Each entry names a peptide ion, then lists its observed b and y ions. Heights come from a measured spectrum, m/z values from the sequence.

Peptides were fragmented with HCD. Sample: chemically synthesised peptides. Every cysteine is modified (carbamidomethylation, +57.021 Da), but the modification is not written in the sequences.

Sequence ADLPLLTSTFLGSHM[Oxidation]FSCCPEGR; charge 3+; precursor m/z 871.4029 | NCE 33
- mz[175.119]=100 = y1
- mz[187.071]=59 = b2
- mz[232.140]=82 = y2
- mz[300.155]=95 = b3
- mz[361.183]=25 = y3
- mz[397.208]=59 = b4
- mz[458.236]=90 = y4
- mz[510.292]=53 = b5
- mz[623.376]=12 = b6
- mz[1077.986]=47 = b19++

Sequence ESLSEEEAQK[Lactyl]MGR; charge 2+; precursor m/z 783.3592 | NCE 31
- mz[175.119]=100 = y1
- mz[217.082]=66 = b2
- mz[232.140]=40 = y2
- mz[330.166]=41 = b3
- mz[363.181]=31 = y3
- mz[417.198]=34 = b4
- mz[563.297]=21 = y4
- mz[691.356]=38 = y5
- mz[762.393]=34 = y6
- mz[875.363]=4 = b8
- mz[891.435]=17 = y7
- mz[1020.478]=34 = y8
- mz[1149.521]=14 = y9
- mz[1203.538]=2 = b10
- mz[1236.552]=16 = y10
- mz[1334.578]=2 = b11
- mz[1349.637]=1 = y11

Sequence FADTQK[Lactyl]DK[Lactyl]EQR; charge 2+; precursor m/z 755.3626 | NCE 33
- mz[175.119]=100 = y1
- mz[219.113]=35 = b2
- mz[303.178]=37 = y2
- mz[334.140]=17 = b3
- mz[632.336]=42 = y4
- mz[747.363]=61 = y5
- mz[947.479]=76 = y6
- mz[1176.585]=35 = y8
- mz[1291.612]=35 = y9
- mz[1362.650]=21 = y10

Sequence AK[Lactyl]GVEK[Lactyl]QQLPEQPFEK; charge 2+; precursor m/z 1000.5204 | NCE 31
- mz[147.113]=10 = y1
- mz[272.160]=36 = b2
- mz[276.155]=8 = y2
- mz[329.182]=49 = b3
- mz[423.224]=10 = y3
- mz[428.250]=19 = b4
- mz[494.261]=4 = y8++
- mz[520.277]=69 = y4
- mz[557.293]=15 = b5
- mz[558.290]=3 = y9++
- mz[648.335]=8 = y5
- mz[757.409]=12 = b6
- mz[777.378]=6 = y6
- mz[836.433]=1 = y13++
- mz[874.430]=100 = y7
- mz[885.468]=11 = b7
- mz[987.515]=20 = y8
- mz[1013.526]=7 = b8
- mz[1115.573]=9 = y9
- mz[1126.610]=14 = b9
- mz[1223.663]=1 = b10
- mz[1243.632]=12 = y10
- mz[1352.706]=1 = b11
- mz[1443.748]=18 = y11
- mz[1480.764]=3 = b12
- mz[1572.790]=5 = y12
- mz[1671.859]=3 = y13
- mz[1728.880]=2 = y14

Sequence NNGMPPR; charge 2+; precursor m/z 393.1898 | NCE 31
- mz[175.119]=65 = y1
- mz[229.093]=32 = b2
- mz[250.636]=3 = y4++
- mz[272.172]=17 = y2
- mz[279.147]=17 = y5++
- mz[286.115]=20 = b3
- mz[336.168]=11 = y6++
- mz[369.224]=100 = y3
- mz[500.265]=14 = y4
- mz[557.286]=52 = y5
- mz[671.329]=3 = y6

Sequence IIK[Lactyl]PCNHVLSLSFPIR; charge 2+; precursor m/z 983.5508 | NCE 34
- mz[175.119]=61 = y1
- mz[227.175]=12 = b2
- mz[288.203]=100 = y2
- mz[385.256]=19 = y3
- mz[427.292]=22 = b3
- mz[532.324]=9 = y4
- mz[619.356]=27 = y5
- mz[732.440]=11 = y6
- mz[819.472]=28 = y7
- mz[932.556]=71 = y8
- mz[1031.625]=48 = y9
- mz[1168.684]=37 = y10
- mz[1282.727]=25 = y11

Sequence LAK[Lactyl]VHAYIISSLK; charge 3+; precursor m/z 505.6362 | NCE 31
- mz[147.113]=25 = y1
- mz[185.128]=13 = b2
- mz[217.634]=1 = y4++
- mz[260.197]=5 = y2
- mz[274.176]=1 = y5++
- mz[311.190]=9 = b5++
- mz[346.708]=1 = b6++
- mz[347.229]=15 = y3
- mz[385.245]=5 = b3
- mz[412.250]=2 = y7++
- mz[434.261]=14 = y4
- mz[484.782]=4 = b8++
- mz[516.298]=23 = y9++
- mz[547.345]=11 = y5
- mz[565.832]=10 = y10++
- mz[621.372]=8 = b5
- mz[660.429]=9 = y6
- mz[665.890]=26 = y11++
- mz[692.409]=7 = b6
- mz[701.409]=100 = y12++
- mz[823.492]=8 = y7
- mz[855.472]=7 = b7
- mz[894.529]=10 = y8
- mz[968.556]=6 = b8
- mz[1031.588]=11 = y9
- mz[1130.657]=4 = y10
- mz[1168.672]=1 = b10
- mz[1255.704]=1 = b11

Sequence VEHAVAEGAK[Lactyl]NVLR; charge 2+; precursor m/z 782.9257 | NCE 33
- mz[175.119]=25 = y1
- mz[229.118]=1 = b2
- mz[288.203]=6 = y2
- mz[366.177]=53 = b3
- mz[387.271]=1 = y3
- mz[437.214]=44 = b4
- mz[501.314]=4 = y4
- mz[536.283]=20 = b5
- mz[607.320]=8 = b6
- mz[668.870]=31 = y12++
- mz[701.430]=5 = y5
- mz[733.392]=2 = y13++
- mz[736.362]=4 = b7
- mz[772.468]=5 = y6
- mz[793.384]=1 = b8
- mz[829.489]=40 = y7
- mz[864.421]=2 = b9
- mz[958.532]=35 = y8
- mz[1029.569]=100 = y9
- mz[1128.637]=85 = y10
- mz[1178.580]=1 = b11
- mz[1199.674]=66 = y11
- mz[1336.733]=7 = y12
- mz[1390.733]=1 = b13